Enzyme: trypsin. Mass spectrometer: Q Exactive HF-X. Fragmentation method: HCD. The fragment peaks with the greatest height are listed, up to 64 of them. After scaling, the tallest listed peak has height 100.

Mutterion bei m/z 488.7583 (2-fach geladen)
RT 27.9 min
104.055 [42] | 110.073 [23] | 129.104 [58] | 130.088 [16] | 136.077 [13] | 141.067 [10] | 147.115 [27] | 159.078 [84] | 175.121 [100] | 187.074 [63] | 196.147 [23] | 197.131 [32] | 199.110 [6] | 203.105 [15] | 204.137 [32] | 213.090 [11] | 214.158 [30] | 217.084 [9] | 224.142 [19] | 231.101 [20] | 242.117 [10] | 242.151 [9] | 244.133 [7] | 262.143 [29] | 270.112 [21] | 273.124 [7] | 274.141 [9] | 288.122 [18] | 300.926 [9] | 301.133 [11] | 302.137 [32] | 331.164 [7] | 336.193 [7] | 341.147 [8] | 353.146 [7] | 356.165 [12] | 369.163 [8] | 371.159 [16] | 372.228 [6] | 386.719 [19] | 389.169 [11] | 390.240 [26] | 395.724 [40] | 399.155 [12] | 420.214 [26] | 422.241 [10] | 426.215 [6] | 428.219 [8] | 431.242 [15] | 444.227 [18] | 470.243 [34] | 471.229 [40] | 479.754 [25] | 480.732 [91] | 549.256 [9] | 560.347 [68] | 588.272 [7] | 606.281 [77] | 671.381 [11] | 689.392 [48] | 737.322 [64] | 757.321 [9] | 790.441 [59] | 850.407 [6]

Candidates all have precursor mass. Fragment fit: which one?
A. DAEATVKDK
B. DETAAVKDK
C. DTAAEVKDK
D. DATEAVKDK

The peptide is DATEAVKDK (D). Matched ions (b and y): 7 for A, 5 for B, 7 for C and 10 for D.

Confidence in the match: 99%
Peak assignments: a2 (159.078), y5 (560.347), b2 (187.074), y7 (790.441), y1-H2O (129.104), y6 (689.392), y7(2+) (395.724), internal ATE (302.137), y2 (262.143), y1 (147.115), y3 (390.240), precursor-H2O(2+) (479.754), b3-H2O (270.112), y7-H2O(2+) (386.719), b3 (288.122), y1-NH3 (130.088), y8(2+) (431.242), b4-H2O (399.155), y6-H2O (671.381), y8-H2O(2+) (422.241), y6-H2O(2+) (336.193), y2-H2O (244.133), y3-H2O (372.228)